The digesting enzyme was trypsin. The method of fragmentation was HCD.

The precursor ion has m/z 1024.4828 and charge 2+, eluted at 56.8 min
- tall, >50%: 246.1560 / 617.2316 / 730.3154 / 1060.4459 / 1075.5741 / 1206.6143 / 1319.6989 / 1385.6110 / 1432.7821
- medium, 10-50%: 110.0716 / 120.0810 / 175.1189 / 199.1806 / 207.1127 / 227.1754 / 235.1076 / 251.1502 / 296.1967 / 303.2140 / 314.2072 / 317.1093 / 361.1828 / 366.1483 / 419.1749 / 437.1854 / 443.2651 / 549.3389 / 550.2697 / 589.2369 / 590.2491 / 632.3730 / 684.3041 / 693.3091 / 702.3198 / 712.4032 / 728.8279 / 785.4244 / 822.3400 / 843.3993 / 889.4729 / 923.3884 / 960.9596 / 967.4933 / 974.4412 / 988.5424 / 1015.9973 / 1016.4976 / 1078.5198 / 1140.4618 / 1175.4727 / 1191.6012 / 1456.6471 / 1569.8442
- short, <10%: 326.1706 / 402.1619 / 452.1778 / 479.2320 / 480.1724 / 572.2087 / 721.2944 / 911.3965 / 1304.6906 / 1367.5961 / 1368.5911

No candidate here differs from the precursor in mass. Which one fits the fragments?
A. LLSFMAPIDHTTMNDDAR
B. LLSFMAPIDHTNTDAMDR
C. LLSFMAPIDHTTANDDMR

The answer is A, LLSFMAPIDHTTMNDDAR. Looking at matched b and y ions, we get 16 for A, 12 for B and 13 for C.

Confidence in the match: 99%
Fragment annotation:
1385.6110 y12
246.1560 y2
1060.4459 y9
693.3091 y12^2
110.0716 imm. H
1456.6471 y13
227.1754 b2
923.3884 y8
366.1483 int(SFM)
199.1806 a2
314.2072 b3
296.1967 b3-H2O
1175.4727 y10
822.3400 y7
728.8279 y13^2
361.1828 y3
437.1854 int(SFMA)
175.1189 y1
443.2651 b4-H2O
590.2491 y5
120.0810 imm. F
684.3041 y12-H2O^2
911.3965 y16^2
1368.5911 y12-NH3
721.2944 y6
326.1706 int(PID)
479.2320 int(LSFM)
1367.5961 y12-H2O
Likely co-fragmented peptide: DSNYHLLMSVQESLERK, 2+, precursor 1025.00. Ions: y2 303.2140, b3 317.1093, b4 480.1724, b5 617.2316, y5 632.3730, b6 730.3154, b7 843.3993, y7 889.4729, b8 974.4412, y8 988.5424, y9 1075.5741, y10 1206.6143, y11 1319.6989, y12 1432.7821, y13 1569.8442